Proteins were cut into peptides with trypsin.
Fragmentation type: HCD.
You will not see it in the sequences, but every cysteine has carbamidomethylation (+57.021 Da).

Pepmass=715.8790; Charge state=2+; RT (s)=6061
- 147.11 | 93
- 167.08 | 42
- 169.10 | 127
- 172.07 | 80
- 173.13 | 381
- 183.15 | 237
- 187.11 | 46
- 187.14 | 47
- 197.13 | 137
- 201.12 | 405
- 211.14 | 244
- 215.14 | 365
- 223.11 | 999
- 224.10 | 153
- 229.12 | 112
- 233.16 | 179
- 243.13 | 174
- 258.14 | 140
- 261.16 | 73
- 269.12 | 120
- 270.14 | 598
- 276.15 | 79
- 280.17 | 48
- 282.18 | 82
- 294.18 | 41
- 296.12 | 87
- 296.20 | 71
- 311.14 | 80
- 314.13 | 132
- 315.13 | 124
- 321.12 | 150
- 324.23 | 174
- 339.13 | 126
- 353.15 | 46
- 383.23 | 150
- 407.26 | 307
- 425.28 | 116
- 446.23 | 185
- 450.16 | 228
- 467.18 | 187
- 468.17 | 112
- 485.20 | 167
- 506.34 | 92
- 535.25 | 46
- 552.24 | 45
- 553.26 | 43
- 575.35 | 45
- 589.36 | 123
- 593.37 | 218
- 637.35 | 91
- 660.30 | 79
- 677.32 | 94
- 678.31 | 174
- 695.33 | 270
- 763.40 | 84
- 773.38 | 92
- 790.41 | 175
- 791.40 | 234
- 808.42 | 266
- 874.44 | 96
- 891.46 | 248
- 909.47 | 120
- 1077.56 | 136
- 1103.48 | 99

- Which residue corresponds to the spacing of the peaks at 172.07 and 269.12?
  Delta = 97.05; match: proline (P) (residue mass 97.05).

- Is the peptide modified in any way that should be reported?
  Negative.

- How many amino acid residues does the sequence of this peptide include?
  Number of residues: 14.

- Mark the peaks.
  y2 = 223.11; b7 = 695.33; b8 = 808.42; b9-H2O = 891.46; b8-NH3 = 791.40; b5-H2O = 467.18; b8-H2O = 790.41; b7-NH3 = 678.31; int. PIL = 324.23; b5 = 485.20; b11-H2O = 1077.56; int. PSE = 314.13; b4-NH3 = 339.13; b9 = 909.47; b3 = 269.12; int. PILT = 425.28; b5-NH3 = 468.17; b7-H2O = 677.32; int. PSEPIL = 637.35; int. PSE-H2O = 296.12; b2 = 172.07

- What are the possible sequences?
  NGPSEPILTVSLFG (99%)

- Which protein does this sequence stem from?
  Vanin 2 (VNN1, A0A5F5Q314), residues 468 to 481.

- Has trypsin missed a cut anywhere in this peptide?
  Count: 0.

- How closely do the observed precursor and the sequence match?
  The calculated m/z equals 715.8799; accordingly, the error equals -1.3 ppm.

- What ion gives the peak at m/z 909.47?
  The ion b9 accounts for m/z 909.47: the first 9 residues (NGPSEPILT), charge 1+.